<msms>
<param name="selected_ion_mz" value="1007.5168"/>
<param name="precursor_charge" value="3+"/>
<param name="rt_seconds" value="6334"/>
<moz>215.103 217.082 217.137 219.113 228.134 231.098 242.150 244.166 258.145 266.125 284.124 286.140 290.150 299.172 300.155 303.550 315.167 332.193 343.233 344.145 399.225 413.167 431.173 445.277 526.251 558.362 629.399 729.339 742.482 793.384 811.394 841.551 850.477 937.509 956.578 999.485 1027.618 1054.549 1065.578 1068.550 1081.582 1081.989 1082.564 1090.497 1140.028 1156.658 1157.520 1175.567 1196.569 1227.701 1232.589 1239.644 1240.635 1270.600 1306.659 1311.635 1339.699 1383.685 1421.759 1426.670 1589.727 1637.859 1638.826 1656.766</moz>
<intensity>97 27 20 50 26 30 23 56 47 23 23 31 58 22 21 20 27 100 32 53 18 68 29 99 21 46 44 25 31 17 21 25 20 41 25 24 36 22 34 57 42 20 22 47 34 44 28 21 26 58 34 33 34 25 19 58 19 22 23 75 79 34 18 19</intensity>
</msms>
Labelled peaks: [(332.193, "y3"), (445.277, "y4"), (215.103, "b2"), (413.167, "b4-H2O"), (1227.701, "y12"), (344.145, "b3"), (1090.497, "b20++"), (258.145, "y2-NH3"), (558.362, "y5"), (1156.658, "y11"), (629.399, "y6"), (1027.618, "y10"), (1637.859, "y16"), (1140.028, "b21++"), (286.140, "internal ADV"), (742.482, "y7"), (431.173, "b4"), (1157.520, "b10"), (315.167, "y3-NH3"), (217.082, "internal ES"), (228.134, "internal IN"), (1196.569, "b22++"), (729.339, "b7"), (1270.600, "b11"), (956.578, "y9"), (841.551, "y8"), (266.125, "internal HQ"), (1421.759, "y14"), (242.150, "internal QL"), (299.172, "internal INA"), (1383.685, "b12"), (526.251, "b5-H2O"), (1081.989, "b20-NH3++"), (1656.766, "b15"), (399.225, "internal ADVL")]
Top candidate: DVESINAYHQLLSEGHAEADVLAILGQK
Est. probability: 99%
Calculated monoisotopic mass: 3019.5251 Da
Error: +1.2 ppm
Explained intensity: 57%
Cleavages seen: 19 of 27
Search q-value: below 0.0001
Residues whose order the peaks leave open: D1-V2, I5-A7, Y8-Q10, S13-E14, G26-K28
Apparently also in the isolation window: FAALNSAVWSGGSFIYVPK, 2+, precursor 1007.53. Ions: b2 219.113, y2 244.166, b3 290.150, y3 343.233, y11 1240.635, y12 1339.699

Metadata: The origin of the sample is Staphylococcus aureus. The study asks how a phage-resistant clinical Staphylococcus aureus strain of sequence type 239 responds to infection with a Herelleviridae phage. Exponential cultures were either infected with phage vB_SauM-515A1 at MOI 10 or left uninfected for 30 min, in three biological replicates, and analysed by proteomics alongside transcriptomics. Conditions of this sample: strain: SA191REV (sequence type 239); material: cells; medium: LB. For digestion, trypsin was used. Instrument | Q Exactive HF.